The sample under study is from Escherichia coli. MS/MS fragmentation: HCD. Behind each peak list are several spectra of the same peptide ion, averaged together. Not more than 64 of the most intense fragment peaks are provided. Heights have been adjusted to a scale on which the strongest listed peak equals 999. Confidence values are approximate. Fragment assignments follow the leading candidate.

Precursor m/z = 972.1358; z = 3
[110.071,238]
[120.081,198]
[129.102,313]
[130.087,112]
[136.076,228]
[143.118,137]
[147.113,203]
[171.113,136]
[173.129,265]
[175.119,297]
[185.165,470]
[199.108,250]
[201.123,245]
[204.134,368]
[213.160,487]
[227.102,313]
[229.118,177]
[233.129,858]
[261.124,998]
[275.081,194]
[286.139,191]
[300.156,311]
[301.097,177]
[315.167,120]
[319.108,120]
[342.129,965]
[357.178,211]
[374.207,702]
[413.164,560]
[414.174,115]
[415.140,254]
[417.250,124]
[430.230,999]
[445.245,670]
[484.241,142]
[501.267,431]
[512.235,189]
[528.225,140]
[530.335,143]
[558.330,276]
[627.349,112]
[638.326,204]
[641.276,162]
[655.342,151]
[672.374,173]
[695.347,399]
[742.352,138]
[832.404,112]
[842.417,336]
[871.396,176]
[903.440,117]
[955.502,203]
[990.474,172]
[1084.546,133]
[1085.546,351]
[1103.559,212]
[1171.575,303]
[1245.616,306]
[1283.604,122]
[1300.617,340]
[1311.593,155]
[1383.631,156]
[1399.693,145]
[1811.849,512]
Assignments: y1 (147.113); y2 (204.134); y4 (430.230); y5 (501.267); y6 (638.326); y7 (695.347); y8 (842.417); y9 (955.502); y10 (1084.546); y11 (1171.575); y12 (1300.617); y13 (1399.693); y17 (1811.849); b2 (261.124); b3 (374.207); b4 (445.245); b5 (558.330); b6 (672.374); b7 (832.404); b8 (903.440); b9 (990.474); b10 (1103.559); y1-H2O (129.102); y1-NH3 (130.087); y3-H2O (315.167); y5-NH3 (484.241); y12-NH3 (1283.604); b6-NH3 (655.342); b10-H2O (1085.546); a2 (233.129); a4 (417.250); a5 (530.335); AV-CO internal (143.118); AV internal (171.113); SI-CO internal (173.129); PE-CO internal (199.108); SI internal (201.123); PE internal (227.102); VE internal (229.118); NC(cam) internal (275.081); DAV internal (286.139); AVE internal (300.156); C(cam)AS-H2O internal (301.097); C(cam)AS internal (319.108); PED internal (342.129); PEDA internal (413.164); PEDAV internal (512.235); PEDAVE internal (641.276); imm H (110.071); imm F (120.081); imm Y (136.076); PEDA internal+i (414.174)
Call: PYLALNC(cam)ASIPEDAVESELFGHAPEGK, 99%
Cleavages seen: 21 of 26 | Protein: HTH-type transcriptional regulatory protein TyrR (tyrR, P07604) | Organism: Escherichia coli